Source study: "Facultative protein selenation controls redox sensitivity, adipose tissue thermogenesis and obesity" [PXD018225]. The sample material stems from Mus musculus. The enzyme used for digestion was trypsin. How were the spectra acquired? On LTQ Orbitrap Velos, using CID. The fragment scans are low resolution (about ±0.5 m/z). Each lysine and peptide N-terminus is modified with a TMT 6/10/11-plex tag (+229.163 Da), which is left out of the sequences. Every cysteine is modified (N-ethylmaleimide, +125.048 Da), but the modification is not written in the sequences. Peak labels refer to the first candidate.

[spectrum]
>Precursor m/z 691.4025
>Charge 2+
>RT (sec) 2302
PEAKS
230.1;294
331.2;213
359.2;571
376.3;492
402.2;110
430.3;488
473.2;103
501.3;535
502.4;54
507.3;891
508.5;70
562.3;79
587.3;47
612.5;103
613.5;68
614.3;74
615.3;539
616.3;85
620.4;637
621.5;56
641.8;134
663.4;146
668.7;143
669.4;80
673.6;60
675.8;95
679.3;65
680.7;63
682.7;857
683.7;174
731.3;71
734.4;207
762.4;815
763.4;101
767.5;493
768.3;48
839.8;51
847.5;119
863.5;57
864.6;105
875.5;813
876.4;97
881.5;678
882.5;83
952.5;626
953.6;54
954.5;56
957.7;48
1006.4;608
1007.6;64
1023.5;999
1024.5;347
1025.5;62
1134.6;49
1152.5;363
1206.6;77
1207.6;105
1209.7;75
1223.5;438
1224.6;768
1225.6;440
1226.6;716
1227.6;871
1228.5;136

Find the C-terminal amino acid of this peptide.
Residue: lysine (K).

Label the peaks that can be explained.
- y1 +K, 376.3
- y2 +M, 507.3
- y3 +I, 620.4
- y4 +F, 767.5
- y5 +N, 881.5
- y6 +A, 952.5
- y7 +A, 1023.5
- b1 +E, 359.2
- b2 +A, 430.3
- b3 +A, 501.3
- b4 +N, 615.3
- b5 +F, 762.4
- b6 +I, 875.5
- b7 +M, 1006.4
- y5-H2O, 863.5
- a1, 331.2
- a2, 402.2
- a3, 473.2
- a4, 587.3
- a5, 734.4
- a6, 847.5
- p-H2O²⁺, 682.7
- b3 M+1, 502.4
- y2 M+1, 508.5
- b4 M+1, 616.3
- y3 M+1, 621.5
- b5 M+1, 763.4
- y4 M+1, 768.3
- b6 M+1, 876.4
- y5 M+1, 882.5
- y6 M+1, 953.6
- b7 M+1, 1007.6
- y7 M+1, 1024.5

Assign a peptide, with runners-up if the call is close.
EAANFIMK
Chance of being right: 0.99

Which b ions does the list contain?
b1, b2, b3, b4, b5, b6 and b7.

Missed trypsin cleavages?
None present.

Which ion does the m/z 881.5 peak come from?
Ion: y5. m/z: 881.5. Corresponds to the last 5 residues (NFIMK), charge 1+.

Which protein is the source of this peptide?
Phosphatidylinositol 4-kinase alpha (Pi4ka, E9Q3L2), residues 2072 to 2079.